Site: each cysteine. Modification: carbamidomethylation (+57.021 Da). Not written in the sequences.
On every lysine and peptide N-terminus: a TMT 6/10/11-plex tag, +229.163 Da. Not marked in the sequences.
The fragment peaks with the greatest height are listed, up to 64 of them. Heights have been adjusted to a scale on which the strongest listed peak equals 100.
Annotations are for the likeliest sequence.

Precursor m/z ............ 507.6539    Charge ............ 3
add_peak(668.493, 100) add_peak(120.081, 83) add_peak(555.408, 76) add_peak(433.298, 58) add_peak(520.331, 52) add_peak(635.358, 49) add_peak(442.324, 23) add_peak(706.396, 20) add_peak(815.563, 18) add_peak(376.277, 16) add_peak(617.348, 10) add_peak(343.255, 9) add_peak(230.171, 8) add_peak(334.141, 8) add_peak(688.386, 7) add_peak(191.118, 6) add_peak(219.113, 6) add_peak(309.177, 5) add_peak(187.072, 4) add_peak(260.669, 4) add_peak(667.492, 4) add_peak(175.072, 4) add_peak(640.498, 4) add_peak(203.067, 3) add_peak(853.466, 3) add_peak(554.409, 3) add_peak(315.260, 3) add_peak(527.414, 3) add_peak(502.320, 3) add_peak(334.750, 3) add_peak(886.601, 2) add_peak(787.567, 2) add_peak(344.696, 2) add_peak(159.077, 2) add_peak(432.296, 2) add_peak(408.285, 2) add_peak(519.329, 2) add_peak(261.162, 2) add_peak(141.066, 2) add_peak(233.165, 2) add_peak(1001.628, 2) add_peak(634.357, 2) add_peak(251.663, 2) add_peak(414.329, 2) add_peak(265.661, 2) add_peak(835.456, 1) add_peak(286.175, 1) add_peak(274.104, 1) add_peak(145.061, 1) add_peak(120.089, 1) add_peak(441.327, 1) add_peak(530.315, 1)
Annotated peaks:
imm(F): 120.081
int SG: 145.061
int AD-28: 159.077
int DS-28: 175.072
int AD: 187.072
int FA-28: 191.118
int DS: 203.067
int FA: 219.113
intact tag: 230.171
int LF-28: 233.165
y3-18^2: 251.663
y3^2: 260.669
int LF: 261.162
int ADS: 274.104
y4-18^2: 309.177
a1: 315.260
int FAD: 334.141
b1: 343.255
y5-18^2: 344.696
y1: 376.277
a2: 414.329
y2: 433.298
b2: 442.324
y3-18: 502.320
y3: 520.331
a3: 527.414
b3: 555.408
y4-18: 617.348
y4: 635.358
a4: 640.498
b4: 668.493
y5-18: 688.386
y5: 706.396
a5: 787.567
b5: 815.563
y6-18: 835.456
y6: 853.466
b6: 886.601
b7: 1001.628
Possible sequences:
#1 IVLLFADSGK 99%
PTMs: only the fixed ones | Formula: C66[13C]8H123N13[15N]2O18 | Calculated monoisotopic mass: 1519.9380 Da | Intensity explained: 96% | Taxon: Chlamydomonas reinhardtii | Observed mass: 1519.940 Da | Order not fixed by the main ion series: none

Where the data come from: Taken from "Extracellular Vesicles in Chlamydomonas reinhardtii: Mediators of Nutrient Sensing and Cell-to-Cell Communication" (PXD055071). The sample was sourced from Chlamydomonas reinhardtii. The sample: material: extracellular vesicles from culture medium. The proteins had been digested by trypsin. How were the spectra acquired? On Orbitrap Fusion, using HCD.